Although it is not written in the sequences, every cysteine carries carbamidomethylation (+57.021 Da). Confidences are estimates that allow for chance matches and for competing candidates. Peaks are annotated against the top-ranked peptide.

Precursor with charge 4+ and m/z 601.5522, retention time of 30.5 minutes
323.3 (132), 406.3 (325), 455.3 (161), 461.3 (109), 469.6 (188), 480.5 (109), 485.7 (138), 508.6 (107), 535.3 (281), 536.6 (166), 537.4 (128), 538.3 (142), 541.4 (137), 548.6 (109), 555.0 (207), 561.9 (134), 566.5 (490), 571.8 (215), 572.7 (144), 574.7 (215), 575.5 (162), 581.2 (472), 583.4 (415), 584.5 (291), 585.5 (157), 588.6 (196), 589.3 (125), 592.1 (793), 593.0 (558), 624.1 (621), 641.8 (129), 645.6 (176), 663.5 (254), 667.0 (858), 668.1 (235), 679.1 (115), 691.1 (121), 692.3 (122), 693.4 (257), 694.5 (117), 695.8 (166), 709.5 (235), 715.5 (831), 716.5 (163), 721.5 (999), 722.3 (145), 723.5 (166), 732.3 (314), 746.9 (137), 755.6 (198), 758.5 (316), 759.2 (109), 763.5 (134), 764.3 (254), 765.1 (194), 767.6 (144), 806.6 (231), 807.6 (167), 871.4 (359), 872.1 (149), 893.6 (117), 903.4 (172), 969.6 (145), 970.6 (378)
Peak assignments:
406.3 → y4
535.3 → y5
663.5 → y6
691.1 → y12++
755.6 → y13++
721.5 → y19+++
561.9 → b10++
806.6 → b14++
871.4 → b15++
581.2 → b15+++
624.1 → b16+++
667.0 → b17+++
Potential peptides:
1) LEEVKPVVEVHHQSEQESSGR (0.99)
Molecular formula: C101H163N31O37 | Calculated mass: 2402.1826 Da | Share of listed intensity explained: 30% | Backbone bonds with an ion: 8 of 20 | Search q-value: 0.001 | Order not fixed by the main ion series: L1-E2, E3-V8, H11-S14, S18-R21

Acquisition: Sample origin: Mus musculus. Conditions of this sample: run type: fraction series; material: brain; extract: whole proteome, in-gel tryptic digest; fraction: 1. Protein digestion was performed with trypsin. Instrument and fragmentation method: LTQ Orbitrap, CID. Low-resolution MS/MS; allow 0.5 m/z on fragment masses.